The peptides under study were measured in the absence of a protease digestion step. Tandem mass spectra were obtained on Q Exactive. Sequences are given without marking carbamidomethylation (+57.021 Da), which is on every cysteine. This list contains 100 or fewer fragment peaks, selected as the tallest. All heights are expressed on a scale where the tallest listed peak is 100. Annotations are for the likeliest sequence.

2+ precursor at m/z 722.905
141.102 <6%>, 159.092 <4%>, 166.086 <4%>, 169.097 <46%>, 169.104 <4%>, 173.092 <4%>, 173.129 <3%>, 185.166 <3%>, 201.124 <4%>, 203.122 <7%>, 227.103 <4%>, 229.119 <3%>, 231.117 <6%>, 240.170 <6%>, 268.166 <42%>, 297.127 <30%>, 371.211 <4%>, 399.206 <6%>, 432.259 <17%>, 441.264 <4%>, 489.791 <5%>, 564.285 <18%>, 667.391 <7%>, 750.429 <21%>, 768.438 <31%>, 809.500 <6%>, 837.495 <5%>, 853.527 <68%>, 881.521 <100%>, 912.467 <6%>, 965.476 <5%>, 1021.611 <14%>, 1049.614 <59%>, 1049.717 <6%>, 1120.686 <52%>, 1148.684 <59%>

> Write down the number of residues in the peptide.
It contains 13 residues.

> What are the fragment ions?
166.086 → y1 +F
297.127 → y2 +M
564.285 → y5 +PAV
667.391 → b6
768.438 → b7 +T
881.521 → b8 +I
441.264 → b8²⁺
489.791 → b9²⁺ +P
1049.614 → b10 +A
1148.684 → b11 +V
750.429 → b7-H2O
432.259 → b8-H2O²⁺
853.527 → a8
1021.611 → a10
1120.686 → a11
141.102 → internal PA-CO
169.097 → internal PA
173.129 → internal VT-CO
201.124 → internal VT
203.122 → internal VM-CO
231.117 → internal VM
268.166 → internal PAV
399.206 → internal PAVM

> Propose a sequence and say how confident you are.
1. RLNSPVTIPAVMF (confidence 99%)

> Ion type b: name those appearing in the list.
b6, b7, b8, b9, b10 and b11.

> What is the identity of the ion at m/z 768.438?
The ion b7 gives the peak at m/z 768.438; it corresponds to the first 7 residues (RLNSPVT), charge 1+.

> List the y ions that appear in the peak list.
y1, y2 and y5.